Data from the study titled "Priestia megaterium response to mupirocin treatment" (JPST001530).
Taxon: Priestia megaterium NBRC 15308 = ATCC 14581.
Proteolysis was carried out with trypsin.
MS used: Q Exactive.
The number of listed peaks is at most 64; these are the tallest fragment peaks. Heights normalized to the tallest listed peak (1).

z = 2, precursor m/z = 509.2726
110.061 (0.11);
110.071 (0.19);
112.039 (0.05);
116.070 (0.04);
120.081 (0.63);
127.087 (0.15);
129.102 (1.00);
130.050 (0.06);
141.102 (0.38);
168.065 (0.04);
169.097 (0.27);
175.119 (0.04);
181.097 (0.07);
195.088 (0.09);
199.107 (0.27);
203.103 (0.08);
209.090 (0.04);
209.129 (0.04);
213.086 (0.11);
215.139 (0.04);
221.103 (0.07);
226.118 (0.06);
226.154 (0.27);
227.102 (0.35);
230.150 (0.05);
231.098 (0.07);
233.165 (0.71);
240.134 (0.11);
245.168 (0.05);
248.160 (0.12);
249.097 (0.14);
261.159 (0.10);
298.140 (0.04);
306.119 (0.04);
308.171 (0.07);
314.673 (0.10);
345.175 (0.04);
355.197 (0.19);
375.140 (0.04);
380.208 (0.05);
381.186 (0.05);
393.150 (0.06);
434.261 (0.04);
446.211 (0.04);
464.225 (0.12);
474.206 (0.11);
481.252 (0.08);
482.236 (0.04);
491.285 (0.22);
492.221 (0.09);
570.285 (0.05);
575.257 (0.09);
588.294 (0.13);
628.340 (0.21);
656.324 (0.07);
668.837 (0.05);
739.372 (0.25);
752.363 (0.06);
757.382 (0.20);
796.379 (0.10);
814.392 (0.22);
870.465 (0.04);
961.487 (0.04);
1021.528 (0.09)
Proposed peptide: FIEHGSVTK
Estimated confidence: confident, 99%
PTMs: none | Elemental formula: C46H72N12O14 | Precursor error: +1.5 ppm | Cleavages seen: 6 of 8 | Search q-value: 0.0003 | Source protein: 1-deoxy-D-xylulose-5-phosphate synthase (dxs, A0A0B6AK26) | Taxon: Priestia megaterium
Interpreted peaks:
248.160,y2
434.261,y4
491.285,y5
628.340,y6
314.673,y6^2+
757.382,y7
870.465,y8
261.159,b2
129.102,y1-H2O
230.150,y2-H2O
739.372,y7-H2O
233.165,a2
345.175,int GSVT
381.186,int HGSV
110.071,imm. H
120.081,imm. F